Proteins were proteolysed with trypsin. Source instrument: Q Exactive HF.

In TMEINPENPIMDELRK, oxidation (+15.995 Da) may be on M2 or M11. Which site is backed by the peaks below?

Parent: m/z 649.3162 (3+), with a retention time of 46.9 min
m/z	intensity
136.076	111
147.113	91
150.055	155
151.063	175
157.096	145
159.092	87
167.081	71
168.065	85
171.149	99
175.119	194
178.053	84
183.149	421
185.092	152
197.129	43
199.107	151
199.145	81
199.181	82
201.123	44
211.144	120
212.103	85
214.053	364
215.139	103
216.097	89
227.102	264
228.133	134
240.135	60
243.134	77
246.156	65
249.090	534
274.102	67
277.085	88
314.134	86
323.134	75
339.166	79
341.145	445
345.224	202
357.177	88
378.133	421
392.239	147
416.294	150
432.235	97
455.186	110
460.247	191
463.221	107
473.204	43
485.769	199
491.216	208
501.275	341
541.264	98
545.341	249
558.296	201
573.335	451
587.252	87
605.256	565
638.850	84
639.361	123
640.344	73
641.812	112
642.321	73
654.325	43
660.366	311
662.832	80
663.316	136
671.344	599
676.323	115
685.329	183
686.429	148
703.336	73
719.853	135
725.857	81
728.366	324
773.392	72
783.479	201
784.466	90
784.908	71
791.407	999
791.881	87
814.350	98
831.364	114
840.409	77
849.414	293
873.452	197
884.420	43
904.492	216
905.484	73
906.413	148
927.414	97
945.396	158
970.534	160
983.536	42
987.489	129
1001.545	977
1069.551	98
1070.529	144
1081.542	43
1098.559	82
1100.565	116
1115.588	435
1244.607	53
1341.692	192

The evidence from y11^2+ at 671.344, y6 at 791.407 and y8 at 1001.545 fits M2 and not M11. Assigned site M2: TM(ox)EINPENPIMDELRK.

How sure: very strong
Peak assignments:
y6 791.41
y8 1001.55
y11^2+ 671.34
b5 605.26
b2 249.09
int. NPE 341.15
y9 1115.59
int. PI-CO 183.15
b3 378.13
y8^2+ 501.28
y12^2+ 728.37
y5 660.37
int. PE 227.10
y4 545.34
y7 904.49
b4 491.22
y9^2+ 558.30
y11 1341.69
b8 945.40
b2-CH4SO 185.09
int. PE-CO 199.11
y3 416.29
y12-NH3^2+ 719.85
int. IN 228.13
int. PI 211.14
int. NPEN 455.19
a4 463.22
int. EI-CO 215.14
b5-CH4SO 541.26
y1 147.11
int. M(ox)E 277.09
int. EIN 357.18
b5-H2O 587.25
b3-CH4SO 314.13
int. NP 212.10
y9-NH3 1098.56
y11-NH3^2+ 662.83
int. EIN-H2O 339.17
int. EI 243.13
int. NPE-H2O 323.13
y6-H2O 773.39
y13^2+ 784.91
b4-H2O 473.20
y8-H2O 983.54